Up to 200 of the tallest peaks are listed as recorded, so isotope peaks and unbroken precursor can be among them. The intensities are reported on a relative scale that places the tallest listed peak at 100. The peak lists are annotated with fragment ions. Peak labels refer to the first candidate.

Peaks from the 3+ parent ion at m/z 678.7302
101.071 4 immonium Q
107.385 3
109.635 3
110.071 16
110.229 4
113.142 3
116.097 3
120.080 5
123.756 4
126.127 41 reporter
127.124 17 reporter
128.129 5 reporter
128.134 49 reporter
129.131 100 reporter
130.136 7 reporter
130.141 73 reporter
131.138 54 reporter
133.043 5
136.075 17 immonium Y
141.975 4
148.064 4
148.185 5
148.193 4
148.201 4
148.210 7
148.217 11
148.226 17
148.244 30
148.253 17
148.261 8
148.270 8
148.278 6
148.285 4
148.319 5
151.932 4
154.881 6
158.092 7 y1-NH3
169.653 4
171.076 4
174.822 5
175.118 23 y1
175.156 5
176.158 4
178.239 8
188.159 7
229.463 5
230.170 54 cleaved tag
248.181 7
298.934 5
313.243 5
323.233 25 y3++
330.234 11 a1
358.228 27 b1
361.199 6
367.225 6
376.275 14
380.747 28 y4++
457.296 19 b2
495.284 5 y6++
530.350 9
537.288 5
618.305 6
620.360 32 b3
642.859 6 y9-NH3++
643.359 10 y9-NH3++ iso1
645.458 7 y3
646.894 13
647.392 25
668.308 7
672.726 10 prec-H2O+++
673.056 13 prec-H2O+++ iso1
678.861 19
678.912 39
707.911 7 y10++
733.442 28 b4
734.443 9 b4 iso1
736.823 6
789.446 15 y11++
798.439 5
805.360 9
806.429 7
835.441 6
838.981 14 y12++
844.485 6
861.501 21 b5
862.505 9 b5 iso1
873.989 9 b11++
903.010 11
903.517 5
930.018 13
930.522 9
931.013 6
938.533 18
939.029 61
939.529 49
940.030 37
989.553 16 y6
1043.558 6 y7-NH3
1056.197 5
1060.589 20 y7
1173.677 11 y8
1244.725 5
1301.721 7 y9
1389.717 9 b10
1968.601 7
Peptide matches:
  [TMT6plex]-QVYIQLANDDK[TMT6plex]IR (confidence 0.99)
Mods: a TMT 6/10/11-plex tag on the N-terminus and a TMT 6/10/11-plex tag on K11
Formula: C85[13C]8H154N22[15N]2O26
Calculated monoisotopic mass: 2033.1675 Da
Error: +0.6 ppm
Explained intensity: 55%
Bonds covered: 11 of 12
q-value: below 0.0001
From protein: Transcription factor A, mitochondrial (TFAM, A0ABI7ZCS7)
Protein positions: 239-251
Species: Felis catus
Observed mass: 2033.169 Da
Order not shown by the fragments: N8-D9

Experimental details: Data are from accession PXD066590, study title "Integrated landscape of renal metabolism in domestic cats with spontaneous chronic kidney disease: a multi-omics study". Organism of origin: Felis catus. Sample conditions: material: kidney medulla. Peptides were generated by digestion with trypsin. Acquisition instrument: Orbitrap Fusion Lumos.